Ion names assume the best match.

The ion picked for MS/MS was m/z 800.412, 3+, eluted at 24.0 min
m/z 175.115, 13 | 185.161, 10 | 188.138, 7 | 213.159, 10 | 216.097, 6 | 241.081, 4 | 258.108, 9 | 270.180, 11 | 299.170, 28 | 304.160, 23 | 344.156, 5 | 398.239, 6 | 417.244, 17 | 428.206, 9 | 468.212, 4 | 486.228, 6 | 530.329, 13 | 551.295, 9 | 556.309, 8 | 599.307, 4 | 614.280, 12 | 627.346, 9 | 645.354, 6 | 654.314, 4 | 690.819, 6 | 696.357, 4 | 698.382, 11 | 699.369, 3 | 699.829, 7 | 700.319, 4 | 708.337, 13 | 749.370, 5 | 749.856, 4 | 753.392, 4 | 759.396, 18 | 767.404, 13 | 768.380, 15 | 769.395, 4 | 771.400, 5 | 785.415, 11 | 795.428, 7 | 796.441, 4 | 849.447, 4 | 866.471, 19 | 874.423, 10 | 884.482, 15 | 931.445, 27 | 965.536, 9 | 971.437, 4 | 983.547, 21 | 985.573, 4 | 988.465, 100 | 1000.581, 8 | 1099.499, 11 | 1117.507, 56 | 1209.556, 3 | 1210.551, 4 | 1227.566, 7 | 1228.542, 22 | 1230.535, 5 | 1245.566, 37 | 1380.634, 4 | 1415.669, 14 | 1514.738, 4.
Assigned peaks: 304.160 y2 +ER, 417.244 y3 +I, 530.329 y4 +L, 645.354 y5 +D, 759.396 y6 +N, 874.423 y7 +D, 931.445 y8 +G, 988.465 y9 +G, 1117.507 y10 +E, 1245.566 y11 +Q, 213.159 b2 +VL, 556.309 b5 +SQQ, 627.346 b6 +A, 698.382 b7 +A, 785.415 b8 +S, 884.482 b9 +V, 983.547 b10 +V, 971.437 y9-NH3, 486.228 y9-NH3²⁺, 1099.499 y10-H2O, 1227.566 y11-H2O, 1228.542 y11-NH3, 614.280 y11-H2O²⁺, 699.829 y12-H2O²⁺, 700.319 y12-NH3²⁺, 749.370 y13-H2O²⁺, 749.856 y13-NH3²⁺, 767.404 b8-H2O, 768.380 b8-NH3, 866.471 b9-H2O, 965.536 b10-H2O, 216.097 internal SQ, 258.108 internal QE, 344.156 internal SQQ
Sequence: VLSQQAASVVK[+43.0058]QEGGDNDLIER (firm, 99%)
Chemical formula: C99H167N31O38; Source protein: Adenylosuccinate lyase (ADSL, P30566); Protein positions: 405-426; Precursor neutral mass: 2398.214 Da; Order not fixed by the main ion series: V1-L2, S3-Q5, E21-R22

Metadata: Sample from Homo sapiens. A COFRADIC protocol is applied to enrich ubiquitinated peptides from a native human Jurkat cell lysate and map endogenous ubiquitination sites without tagged ubiquitin or remnant antibodies. A single lysate was processed and its COFRADIC fractions were analysed separately by LC-MS/MS. Conditions of this sample: run type: fraction series; strain: Jurkat; material: cell lysate; extract: ubiquitinated peptides (COFRADIC enrichment); method: Q Exactive. The proteins were cleaved with trypsin. Fragmentation was carried out by HCD.